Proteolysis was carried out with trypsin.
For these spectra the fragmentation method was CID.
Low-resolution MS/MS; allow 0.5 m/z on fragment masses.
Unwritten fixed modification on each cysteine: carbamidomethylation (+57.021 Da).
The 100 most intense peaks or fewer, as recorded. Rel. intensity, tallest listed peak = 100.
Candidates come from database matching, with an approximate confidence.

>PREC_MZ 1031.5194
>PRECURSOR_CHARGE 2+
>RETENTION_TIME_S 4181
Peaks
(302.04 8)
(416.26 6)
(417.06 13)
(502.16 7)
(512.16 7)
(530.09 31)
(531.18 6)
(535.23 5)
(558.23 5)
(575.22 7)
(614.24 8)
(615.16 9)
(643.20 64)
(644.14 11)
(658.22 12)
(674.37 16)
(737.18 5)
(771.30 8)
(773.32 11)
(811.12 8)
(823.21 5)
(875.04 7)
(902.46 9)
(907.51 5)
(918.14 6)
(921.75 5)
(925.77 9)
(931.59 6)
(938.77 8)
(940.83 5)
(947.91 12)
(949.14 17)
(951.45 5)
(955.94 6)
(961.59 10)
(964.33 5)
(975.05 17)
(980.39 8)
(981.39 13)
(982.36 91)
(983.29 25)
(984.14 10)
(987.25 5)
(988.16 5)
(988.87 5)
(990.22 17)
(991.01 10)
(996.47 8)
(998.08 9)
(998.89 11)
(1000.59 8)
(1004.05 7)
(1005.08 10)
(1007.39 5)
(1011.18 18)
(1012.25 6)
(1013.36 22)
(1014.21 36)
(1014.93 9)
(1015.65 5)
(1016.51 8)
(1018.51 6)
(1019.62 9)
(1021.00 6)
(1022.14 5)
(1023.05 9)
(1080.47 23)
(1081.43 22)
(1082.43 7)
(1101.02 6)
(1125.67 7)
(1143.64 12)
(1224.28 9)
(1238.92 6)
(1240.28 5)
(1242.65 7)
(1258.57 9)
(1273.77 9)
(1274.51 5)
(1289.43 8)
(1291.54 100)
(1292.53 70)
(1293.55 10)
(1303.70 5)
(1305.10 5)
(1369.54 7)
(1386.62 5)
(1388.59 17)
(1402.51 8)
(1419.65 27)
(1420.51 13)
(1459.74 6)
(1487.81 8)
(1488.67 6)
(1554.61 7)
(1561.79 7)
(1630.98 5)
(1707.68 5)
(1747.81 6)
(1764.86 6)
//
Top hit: SPLGGYTQDQLEVGDILEK, probable
Modified residues: none | Chemical formula: C90H144N22O33 | Precursor mass error: -1.1 ppm | Explained intensity: 13% | Neutral mass: 2061.024 Da | Residues whose order the peaks leave open: S1-L3, G5-Y6, G14-D15, I16-K19
Fragment annotation:
502.16 → y4
674.37 → y6
773.32 → y7
902.46 → y8
1015.65 → y9
1143.64 → y10
1258.57 → y11
1386.62 → y12
1487.81 → y13
1707.68 → y15
1764.86 → y16
575.22 → b6
1289.43 → b12
1388.59 → b13
1125.67 → y10-H2O
1747.81 → y16-NH3
658.22 → b7-H2O
1488.67 → y13 iso1